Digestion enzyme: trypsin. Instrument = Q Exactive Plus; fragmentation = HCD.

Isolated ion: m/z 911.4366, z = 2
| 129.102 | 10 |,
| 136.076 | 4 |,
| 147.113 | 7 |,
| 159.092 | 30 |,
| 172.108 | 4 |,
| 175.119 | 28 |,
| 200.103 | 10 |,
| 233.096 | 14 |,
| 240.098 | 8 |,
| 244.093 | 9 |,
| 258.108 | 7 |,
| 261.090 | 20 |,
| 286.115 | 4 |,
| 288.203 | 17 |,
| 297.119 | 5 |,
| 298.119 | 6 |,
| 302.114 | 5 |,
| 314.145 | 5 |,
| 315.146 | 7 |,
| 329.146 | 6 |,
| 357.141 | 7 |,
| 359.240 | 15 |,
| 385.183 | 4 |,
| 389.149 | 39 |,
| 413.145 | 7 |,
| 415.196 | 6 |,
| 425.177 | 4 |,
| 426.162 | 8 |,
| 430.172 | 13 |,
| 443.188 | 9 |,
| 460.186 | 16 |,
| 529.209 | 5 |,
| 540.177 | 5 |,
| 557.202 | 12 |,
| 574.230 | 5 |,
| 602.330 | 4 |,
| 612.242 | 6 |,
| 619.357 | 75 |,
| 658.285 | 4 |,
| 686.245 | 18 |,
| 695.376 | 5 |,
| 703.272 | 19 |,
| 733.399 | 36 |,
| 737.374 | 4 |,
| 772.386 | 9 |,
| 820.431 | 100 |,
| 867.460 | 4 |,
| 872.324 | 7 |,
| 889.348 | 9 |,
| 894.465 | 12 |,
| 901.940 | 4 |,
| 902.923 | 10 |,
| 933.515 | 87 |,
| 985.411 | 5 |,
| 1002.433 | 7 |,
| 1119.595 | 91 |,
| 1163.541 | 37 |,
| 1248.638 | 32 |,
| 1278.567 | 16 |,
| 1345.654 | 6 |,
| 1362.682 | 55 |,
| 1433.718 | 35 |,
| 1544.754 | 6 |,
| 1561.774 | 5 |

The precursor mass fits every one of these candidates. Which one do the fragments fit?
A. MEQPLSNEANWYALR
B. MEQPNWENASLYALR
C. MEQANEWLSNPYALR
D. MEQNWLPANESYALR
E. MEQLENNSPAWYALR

Pick C, MEQANEWLSNPYALR. b and y ions matched: 7 for A, 7 for B, 19 for C, 7 for D and 7 for E.

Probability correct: 99%
Fragment matches:
* 820.431 = y7
* 1119.595 = y9
* 933.515 = y8
* 619.357 = y5
* 1362.682 = y11
* 389.149 = b3
* 733.399 = y6
* 1433.718 = y12
* 1248.638 = y10
* 159.092 = immonium W
* 175.119 = y1
* 261.090 = b2
* 703.272 = b6
* 686.245 = b6-NH3
* 288.203 = y2
* 460.186 = b4
* 359.240 = y3
* 233.096 = a2
* 430.172 = internal NEW
* 557.202 = b5-NH3
* 902.923 = precursor-NH3++
* 200.103 = internal QA
* 244.093 = internal NE
* 772.386 = y13-H2O++
* 889.348 = b7
* 443.188 = internal EQAN
* 240.098 = internal EQ-H2O
* 872.324 = b7-NH3
* 258.108 = internal EQ
* 1002.433 = b8
* 1345.654 = y11-NH3
* 1544.754 = y13-NH3
* 329.146 = internal EQA
* 314.145 = internal QAN
* 574.230 = b5
* 1561.774 = y13
* 985.411 = b8-NH3
* 172.108 = internal QA-CO
* 136.076 = immonium Y
* 602.330 = y5-NH3